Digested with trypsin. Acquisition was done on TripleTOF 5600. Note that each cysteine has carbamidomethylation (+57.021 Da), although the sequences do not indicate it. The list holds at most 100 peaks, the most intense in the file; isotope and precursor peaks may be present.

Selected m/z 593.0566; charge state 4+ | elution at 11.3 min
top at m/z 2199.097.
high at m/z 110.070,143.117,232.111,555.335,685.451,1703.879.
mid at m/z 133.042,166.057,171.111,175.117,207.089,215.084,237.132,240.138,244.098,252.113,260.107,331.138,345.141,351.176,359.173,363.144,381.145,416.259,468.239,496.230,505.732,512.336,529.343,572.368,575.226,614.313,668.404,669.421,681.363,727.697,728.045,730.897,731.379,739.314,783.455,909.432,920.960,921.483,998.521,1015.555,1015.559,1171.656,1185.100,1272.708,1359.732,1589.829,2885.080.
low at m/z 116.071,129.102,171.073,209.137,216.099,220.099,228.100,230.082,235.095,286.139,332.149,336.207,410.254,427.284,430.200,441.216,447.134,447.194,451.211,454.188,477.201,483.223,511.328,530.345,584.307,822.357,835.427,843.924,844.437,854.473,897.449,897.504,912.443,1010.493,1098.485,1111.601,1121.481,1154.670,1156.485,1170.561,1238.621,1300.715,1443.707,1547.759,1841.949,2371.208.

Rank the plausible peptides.
AVCVVHNETSTGVTNDIGAIRR [0.99]

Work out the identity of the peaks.
y1 +R: 175.117
y5: 572.368
y6 +I: 685.451
y9 +TND: 1015.559
y11 +GV: 1171.656
y12 +T: 1272.708
y13 +S: 1359.732
y14++ +T: 730.897
y15 +E: 1589.829
y16 +N: 1703.879
y17++ +H: 920.960
y17+++: 614.313
y20 +CVV: 2199.097
b2 +AV: 171.111
b3 +C: 331.138
b8: 909.432
b9 +T: 1010.493
b9++: 505.732
y3-NH3: 427.284
y5-NH3: 555.335
y7-NH3: 783.455
y8-NH3: 897.504
y9-NH3: 998.521
y16-NH3++: 843.924
y17-NH3++: 912.443
a2: 143.117
precursor++: 1185.100
TN internal: 216.099
VC-CO internal: 232.111
VC internal: 260.107
DIG internal: 286.139
NET internal: 345.141
VHN internal: 351.176
VCV internal: 359.173
imm. H: 110.070
imm. C(cam): 133.042